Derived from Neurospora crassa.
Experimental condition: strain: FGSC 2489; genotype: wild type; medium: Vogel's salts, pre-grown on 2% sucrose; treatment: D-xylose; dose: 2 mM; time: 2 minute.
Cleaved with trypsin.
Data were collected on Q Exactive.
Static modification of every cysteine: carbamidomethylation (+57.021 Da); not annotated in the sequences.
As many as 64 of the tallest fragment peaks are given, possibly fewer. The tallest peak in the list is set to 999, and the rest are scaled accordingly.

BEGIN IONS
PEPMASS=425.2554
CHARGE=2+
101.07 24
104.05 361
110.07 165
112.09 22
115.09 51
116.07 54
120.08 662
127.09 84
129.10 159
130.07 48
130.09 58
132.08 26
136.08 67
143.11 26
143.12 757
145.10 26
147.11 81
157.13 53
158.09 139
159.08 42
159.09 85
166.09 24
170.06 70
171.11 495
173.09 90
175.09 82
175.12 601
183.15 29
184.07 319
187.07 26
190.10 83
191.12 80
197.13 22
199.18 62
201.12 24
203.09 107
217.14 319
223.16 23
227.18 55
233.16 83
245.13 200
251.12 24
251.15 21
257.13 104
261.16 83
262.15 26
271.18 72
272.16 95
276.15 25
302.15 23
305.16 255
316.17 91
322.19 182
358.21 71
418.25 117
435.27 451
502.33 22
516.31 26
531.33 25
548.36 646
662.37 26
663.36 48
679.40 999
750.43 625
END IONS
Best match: VAMLLFR
P(correct): 0.99
Alternative assignments: nothing close
Precursor mass error: +2.4 ppm; Intensity explained: 77%; Bonds covered: 6 of 6; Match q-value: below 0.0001; Organism: Neurospora crassa; Precursor neutral mass: 848.496 Da
Fragment matches:
175.12  y1
322.19  y2
435.27  y3
548.36  y4
679.40  y5
750.43  y6
171.11  b2
302.15  b3
158.09  y1-NH3
305.16  y2-NH3
418.25  y3-NH3
531.33  y4-NH3
662.37  y5-NH3
143.12  a2
175.09  internal-AM-CO
199.18  internal-LL-CO
203.09  internal-AM
217.14  internal-ML-CO
227.18  internal-LL
233.16  internal-LF-CO
245.13  internal-ML
261.16  internal-LF
316.17  internal-AML
358.21  internal-MLL
104.05  imm M
112.09  imm R-NH3
120.08  imm F